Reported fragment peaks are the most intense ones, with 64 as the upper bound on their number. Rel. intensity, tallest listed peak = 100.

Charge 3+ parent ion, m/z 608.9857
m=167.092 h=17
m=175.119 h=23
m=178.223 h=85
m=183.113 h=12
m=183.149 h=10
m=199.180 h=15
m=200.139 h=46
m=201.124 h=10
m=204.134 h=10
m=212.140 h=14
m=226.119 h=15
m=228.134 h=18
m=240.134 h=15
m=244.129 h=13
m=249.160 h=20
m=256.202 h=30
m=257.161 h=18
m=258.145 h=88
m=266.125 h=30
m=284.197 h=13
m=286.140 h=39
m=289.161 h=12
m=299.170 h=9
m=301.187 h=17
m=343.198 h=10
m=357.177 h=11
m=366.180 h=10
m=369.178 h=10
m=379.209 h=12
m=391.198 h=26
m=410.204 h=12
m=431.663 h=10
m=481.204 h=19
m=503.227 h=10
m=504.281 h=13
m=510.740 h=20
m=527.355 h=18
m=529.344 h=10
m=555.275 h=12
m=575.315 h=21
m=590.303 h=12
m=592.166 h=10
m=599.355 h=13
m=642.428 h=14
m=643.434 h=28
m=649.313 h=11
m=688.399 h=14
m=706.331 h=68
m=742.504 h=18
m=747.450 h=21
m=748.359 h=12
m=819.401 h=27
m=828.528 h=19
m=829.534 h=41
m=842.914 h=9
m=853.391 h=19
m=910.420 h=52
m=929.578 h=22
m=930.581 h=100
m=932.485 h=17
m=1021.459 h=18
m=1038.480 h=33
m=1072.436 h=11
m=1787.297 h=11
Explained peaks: y1+ = 175.12; a2+ = 200.14; b2+ = 228.13; internal IAV = 284.20; y2+ = 289.16; internal AVQ = 299.17; b3+ = 391.20; b4+ = 504.28; y9-H2O++ = 510.74; b5-H2O+ = 599.36; y5+ = 649.31; b6+ = 688.40; y6+ = 706.33; y7+ = 853.39; y8+ = 910.42; y9-NH3+ = 1021.46; y9+ = 1038.48
Likeliest peptide: NLYIIAVQGFGSC[Carbamidomethyl]LNR [secure]
Modifications: carbamidomethylation on C13; Formula: C81H129N23O23S; Calculated monoisotopic mass: 1823.9352 Da; Precursor mass error: +0.0 ppm; Intensity explained: 29%

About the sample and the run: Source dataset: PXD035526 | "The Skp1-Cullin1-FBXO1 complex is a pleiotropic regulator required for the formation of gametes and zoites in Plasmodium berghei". Organism of origin: Plasmodium berghei anka. Experimental condition: strain: ANKA; extract: anti-HA co-immunoprecipitation.